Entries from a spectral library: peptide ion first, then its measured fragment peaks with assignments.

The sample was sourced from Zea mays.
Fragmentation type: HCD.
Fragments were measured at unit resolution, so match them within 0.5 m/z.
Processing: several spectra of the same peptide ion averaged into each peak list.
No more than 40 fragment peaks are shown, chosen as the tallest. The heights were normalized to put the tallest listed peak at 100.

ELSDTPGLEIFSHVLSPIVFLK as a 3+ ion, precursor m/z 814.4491
129.43	13	?
147.16	13	y1
197.16	32	?
203.10	12	?
215.17	78	a2
217.16	18	?
225.13	21	b2-H2O
243.15	14	b2
260.23	15	y2
286.16	14	?
304.18	20	?
312.22	11	b3-H2O
397.27	25	?
407.32	28	y3
506.39	13	y4
528.31	21	b5-H2O
633.00	17	y17 3+
639.59	11	?
682.25	12	?
696.18	17	?
716.63	21	y6
745.74	16	?
803.59	18	y7
881.55	12	?
900.35	18	y16 2+
916.70	29	y8
917.71	17	y8 M+1
948.87	100	y17 2+
949.73	29	?
980.62	16	?
999.37	16	y18 2+
1015.73	18	y9
1016.72	12	y9 M+1
1093.71	12	?
1100.34	22	y20 2+
1152.81	16	y10
1239.78	16	y11
1240.82	12	y11 M+1
1386.94	18	y12
1387.91	13	y12 M+1
Probability correct: 0.99